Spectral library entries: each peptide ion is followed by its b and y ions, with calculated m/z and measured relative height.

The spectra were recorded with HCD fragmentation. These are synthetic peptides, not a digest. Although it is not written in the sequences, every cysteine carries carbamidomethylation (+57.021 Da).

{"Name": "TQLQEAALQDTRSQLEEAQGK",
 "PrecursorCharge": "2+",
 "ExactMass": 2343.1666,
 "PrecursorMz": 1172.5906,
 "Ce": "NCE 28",
 "peaks": [[204.13, 401, "y2"], [230.11, 662, "b2"], [332.19, 449, "y3"], [343.20, 293, "b3"], [403.23, 690, "y4"], [471.26, 265, "b4"], [532.27, 567, "y5"], [600.30, 246, "b5"], [661.32, 289, "y6"], [671.34, 301, "b6"], [742.37, 379, "b7"], [774.40, 218, "y7"], [837.43, 206, "y15++"], [855.46, 246, "b8"], [872.94, 338, "y16++"], [937.47, 215, "y17++"], [971.48, 213, "b17++"], [983.52, 144, "b9"], [989.49, 214, "y9"], [1001.50, 222, "y18++"], [1007.00, 145, "b18++"], [1058.04, 951, "y19++"], [1071.03, 159, "b19++"], [1098.54, 268, "b10"], [1099.54, 182, "b20++"], [1145.59, 137, "y10"], [1246.64, 1000, "y11"], [1355.69, 238, "b12"], [1361.67, 369, "y12"], [1442.72, 96, "b13"], [1489.72, 385, "y13"], [1570.78, 192, "b14"], [1602.81, 393, "y14"], [1673.85, 436, "y15"], [1683.87, 307, "b15"], [1744.88, 296, "y16"], [1812.91, 325, "b16"], [1873.93, 225, "y17"], [1941.95, 287, "b17"]]}

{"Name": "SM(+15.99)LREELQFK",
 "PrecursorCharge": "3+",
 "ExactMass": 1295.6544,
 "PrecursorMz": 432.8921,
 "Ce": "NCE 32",
 "peaks": [[147.11, 522, "y1"], [211.62, 12, "y3++"], [235.07, 165, "b2"], [252.63, 29, "b4++"], [268.17, 13, "y4++"], [294.18, 486, "y2"], [317.15, 18, "b5++"], [348.16, 11, "b3"], [381.68, 24, "b6++"], [397.21, 34, "y6++"], [422.24, 84, "y3"], [438.22, 8, "b7++"], [475.26, 195, "y7++"], [504.26, 23, "b4"], [531.80, 1000, "y8++"], [535.32, 110, "y4"], [605.32, 182, "y9++"], [633.30, 19, "b5"], [664.37, 31, "y5"], [762.35, 100, "b6"], [793.41, 57, "y6"], [875.43, 40, "b7"], [1003.49, 17, "b8"]]}

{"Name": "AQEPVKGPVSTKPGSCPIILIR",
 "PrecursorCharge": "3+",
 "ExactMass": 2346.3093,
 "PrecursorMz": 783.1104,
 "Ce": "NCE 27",
 "peaks": [[175.12, 88, "y1"], [200.10, 461, "b2"], [288.20, 37, "y2"], [329.15, 323, "b3"], [401.29, 30, "y3"], [426.20, 19, "b4"], [442.77, 13, "y7++"], [453.76, 10, "b9++"], [497.27, 28, "b10++"], [514.37, 14, "y4"], [525.27, 70, "b5"], [563.33, 865, "y10++"], [611.84, 75, "b12++"], [627.37, 125, "y11++"], [653.36, 44, "b6"], [660.37, 57, "b13++"], [677.90, 18, "y12++"], [688.88, 16, "b14++"], [710.38, 70, "b7"], [721.41, 46, "y13++"], [724.51, 203, "y6"], [812.41, 33, "b16++"], [819.47, 80, "y15++"], [847.98, 322, "y16++"], [884.54, 56, "y7"], [906.50, 105, "b9"], [912.03, 129, "y17++"], [917.48, 16, "b18++"], [961.57, 29, "y18++"], [971.57, 57, "y8"], [974.02, 18, "b19++"], [993.54, 60, "b10"], [1010.09, 354, "y19++"], [1028.59, 94, "y9"], [1030.56, 37, "b20++"], [1074.61, 100, "y20++"], [1087.11, 23, "b21++"], [1094.58, 163, "b11"], [1125.64, 1000, "y10"], [1222.68, 189, "b12"], [1253.74, 17, "y11"]]}

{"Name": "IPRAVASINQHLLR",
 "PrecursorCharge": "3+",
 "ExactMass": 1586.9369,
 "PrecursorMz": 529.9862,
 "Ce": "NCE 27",
 "peaks": [[175.12, 312, "y1"], [211.14, 47, "b2"], [269.68, 287, "y4++"], [288.20, 301, "y2"], [333.71, 85, "y5++"], [348.21, 121, "b7++"], [367.25, 54, "b3"], [390.73, 396, "y6++"], [401.29, 510, "y3"], [404.76, 66, "b8++"], [447.27, 216, "y7++"], [461.78, 235, "b9++"], [490.79, 83, "y8++"], [525.81, 244, "b10++"], [526.30, 152, "y9++"], [537.35, 61, "b5"], [538.35, 959, "y4"], [594.34, 375, "b11++"], [608.39, 214, "b6"], [650.88, 238, "b12++"], [666.40, 437, "y5"], [695.42, 1000, "b7"], [707.42, 203, "b13++"], [737.93, 201, "y13++"], [780.45, 800, "y6"], [808.50, 581, "b8"], [893.53, 58, "y7"], [922.55, 292, "b9"], [1050.61, 184, "b10"], [1051.60, 149, "y9"]]}

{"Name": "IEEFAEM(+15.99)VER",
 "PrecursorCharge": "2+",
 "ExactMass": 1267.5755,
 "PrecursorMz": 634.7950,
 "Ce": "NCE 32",
 "peaks": [[175.12, 221, "y1"], [243.13, 1000, "b2"], [304.16, 136, "y2"], [372.18, 277, "b3"], [375.68, 31, "y6++"], [403.23, 156, "y3"], [449.21, 62, "y7++"], [519.24, 14, "b4"], [550.27, 215, "y4"], [679.31, 384, "y5"], [750.35, 613, "y6"], [897.41, 525, "y7"], [1026.46, 725, "y8"], [1155.50, 280, "y9"]]}

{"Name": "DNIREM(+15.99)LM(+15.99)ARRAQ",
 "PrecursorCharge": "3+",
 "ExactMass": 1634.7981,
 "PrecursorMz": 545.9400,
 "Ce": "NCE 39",
 "peaks": [[147.08, 447, "y1"], [218.11, 73, "y2"], [230.08, 1000, "b2"], [250.13, 50, "b4++"], [265.66, 47, "y4++"], [301.18, 341, "y5++"], [314.66, 112, "b5++"], [343.16, 53, "b3"], [374.21, 150, "y3"], [388.17, 46, "b6++"], [431.24, 262, "y7++"], [499.26, 345, "b4"], [504.76, 51, "y8++"], [569.28, 65, "y9++"], [628.30, 408, "b5"], [647.33, 56, "y10++"], [775.34, 182, "b6"], [888.42, 52, "b7"]]}

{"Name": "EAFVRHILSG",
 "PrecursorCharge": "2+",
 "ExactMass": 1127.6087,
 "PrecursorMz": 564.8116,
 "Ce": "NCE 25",
 "peaks": [[163.07, 102, "y2"], [201.09, 80, "b2"], [276.16, 168, "y3"], [348.16, 59, "b3"], [370.70, 115, "b6++"], [389.24, 23, "y4"], [391.24, 8, "y7++"], [427.24, 634, "b7++"], [464.77, 158, "y8++"], [483.78, 1000, "b8++"], [500.29, 91, "y9++"], [526.30, 32, "y5"], [527.30, 402, "b9++"], [603.32, 54, "b5"], [682.40, 124, "y6"], [740.38, 350, "b6"], [781.47, 118, "y7"], [853.47, 340, "b7"], [928.54, 136, "y8"], [966.55, 74, "b8"], [999.57, 10, "y9"]]}

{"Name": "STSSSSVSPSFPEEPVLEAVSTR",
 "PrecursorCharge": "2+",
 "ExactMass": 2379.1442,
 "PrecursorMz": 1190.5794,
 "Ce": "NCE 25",
 "peaks": [[175.12, 34, "y1"], [189.09, 10, "b2"], [276.17, 35, "y2"], [363.15, 28, "b4"], [363.20, 229, "y3"], [450.18, 44, "b5"], [462.27, 79, "y4"], [533.30, 144, "y5"], [537.22, 62, "b6"], [636.28, 123, "b7"], [662.35, 112, "y6"], [663.85, 33, "y12++"], [723.32, 218, "b8"], [737.38, 20, "y13++"], [775.43, 83, "y7"], [820.37, 31, "b9"], [829.43, 199, "y15++"], [872.94, 179, "y16++"], [907.40, 39, "b10"], [922.48, 18, "y17++"], [965.99, 18, "y18++"], [971.55, 299, "y9"], [1009.51, 20, "y19++"], [1054.47, 185, "b11"], [1096.54, 29, "y21++"], [1100.59, 82, "y10"], [1151.52, 11, "b12"], [1229.64, 28, "y11"], [1280.56, 19, "b13"], [1326.69, 1000, "y12"], [1409.61, 43, "b14"], [1473.76, 101, "y13"], [1560.79, 55, "y14"], [1657.84, 603, "y15"], [1718.81, 11, "b17"], [1744.88, 296, "y16"], [1843.94, 29, "y17"], [1930.98, 18, "y18"]]}

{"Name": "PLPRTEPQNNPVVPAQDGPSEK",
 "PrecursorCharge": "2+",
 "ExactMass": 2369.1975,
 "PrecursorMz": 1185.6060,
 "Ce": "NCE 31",
 "peaks": [[460.24, 69, "y4"], [517.26, 615, "y5"], [632.29, 136, "y6"], [694.39, 144, "b6"], [928.44, 1000, "y9"], [1027.51, 102, "y10"], [1033.54, 36, "b9"], [1080.54, 47, "y20++"], [1147.59, 113, "b10"], [1223.63, 90, "y12"], [1343.71, 70, "b12"], [1442.78, 469, "b13"], [1738.92, 29, "b16"], [1853.95, 55, "b17"]]}

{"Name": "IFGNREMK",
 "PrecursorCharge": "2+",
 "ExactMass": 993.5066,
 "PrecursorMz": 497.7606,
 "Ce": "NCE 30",
 "peaks": [[147.11, 272, "y1"], [261.16, 114, "b2"], [278.15, 185, "y2"], [359.19, 15, "b6++"], [367.68, 63, "y6++"], [441.22, 555, "y7++"], [563.30, 10, "y4"], [588.33, 48, "b5"], [677.34, 45, "y5"], [717.37, 206, "b6"], [734.36, 1000, "y6"], [848.41, 120, "b7"], [881.43, 733, "y7"]]}

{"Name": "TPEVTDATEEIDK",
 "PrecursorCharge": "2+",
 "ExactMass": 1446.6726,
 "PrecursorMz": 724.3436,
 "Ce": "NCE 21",
 "peaks": [[147.11, 76, "y1"], [199.11, 240, "b2"], [262.14, 164, "y2"], [328.15, 315, "b3"], [375.22, 73, "y3"], [427.22, 595, "b4"], [504.27, 110, "y4"], [511.24, 32, "y9++"], [528.27, 172, "b5"], [625.29, 199, "y11++"], [633.31, 86, "y5"], [643.29, 122, "b6"], [673.82, 771, "y12++"], [714.33, 76, "b7"], [734.36, 189, "y6"], [805.39, 187, "y7"], [815.38, 27, "b8"], [920.42, 313, "y8"], [944.42, 58, "b9"], [1021.47, 1000, "y9"], [1073.46, 76, "b10"], [1120.54, 309, "y10"], [1186.55, 83, "b11"], [1249.58, 237, "y11"], [1301.57, 89, "b12"], [1346.63, 23, "y12"]]}

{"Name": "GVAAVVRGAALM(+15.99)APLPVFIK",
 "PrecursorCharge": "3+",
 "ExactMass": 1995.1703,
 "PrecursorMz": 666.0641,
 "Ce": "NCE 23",
 "peaks": [[147.11, 93, "y1"], [157.10, 258, "b2"], [228.13, 269, "b3"], [260.20, 38, "y2"], [299.17, 217, "b4"], [391.24, 32, "b9++"], [398.24, 168, "b5"], [407.27, 391, "y3"], [426.76, 99, "b10++"], [442.78, 183, "y8++"], [483.30, 199, "b11++"], [497.31, 32, "b6"], [516.30, 193, "y9++"], [556.82, 562, "b12++"], [572.84, 143, "y10++"], [592.33, 378, "b13++"], [603.39, 151, "y5"], [608.36, 96, "y11++"], [640.86, 21, "b14++"], [653.41, 90, "b7"], [672.39, 29, "y13++"], [697.40, 45, "b15++"], [716.47, 34, "y6"], [750.44, 80, "y14++"], [781.47, 204, "b9"], [799.98, 422, "y15++"], [813.52, 1000, "y7"], [849.51, 365, "y16++"], [852.51, 252, "b10"], [884.56, 384, "y8"], [885.03, 339, "y17++"], [920.55, 640, "y18++"], [965.59, 156, "b11"], [1031.60, 169, "y9"], [1112.62, 86, "b12"], [1183.66, 128, "b13"]]}

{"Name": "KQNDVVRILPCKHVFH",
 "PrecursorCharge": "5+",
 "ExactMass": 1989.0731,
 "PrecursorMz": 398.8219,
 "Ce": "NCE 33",
 "peaks": [[156.08, 1000, "y1"], [186.11, 7, "b3++"], [201.61, 7, "y3++"], [243.62, 17, "b4++"], [257.16, 37, "b2"], [270.14, 152, "y4++"], [303.15, 324, "y2"], [308.82, 50, "y7+++"], [334.19, 29, "y5++"], [371.20, 74, "b3"], [384.21, 70, "y9+++"], [402.21, 134, "y3"], [414.20, 67, "y6++"], [420.74, 292, "b7++"], [436.24, 30, "y10+++"], [462.73, 269, "y7++"], [469.27, 329, "y11+++"], [477.28, 69, "b8++"], [486.23, 233, "b4"], [502.29, 58, "y12+++"], [533.82, 12, "b9++"], [539.27, 154, "y4"], [540.63, 12, "y13+++"], [667.37, 73, "y5"], [684.37, 15, "b6"], [827.40, 50, "y6"], [924.45, 20, "y7"]]}

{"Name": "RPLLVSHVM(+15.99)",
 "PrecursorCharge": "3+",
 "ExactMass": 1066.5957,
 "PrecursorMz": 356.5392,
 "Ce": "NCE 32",
 "peaks": [[166.05, 215, "y1"], [254.16, 372, "b2"], [265.12, 206, "y2"], [367.25, 1000, "b3"], [402.18, 164, "y3"], [480.33, 265, "b4"], [489.21, 257, "y4"], [588.28, 190, "y5"]]}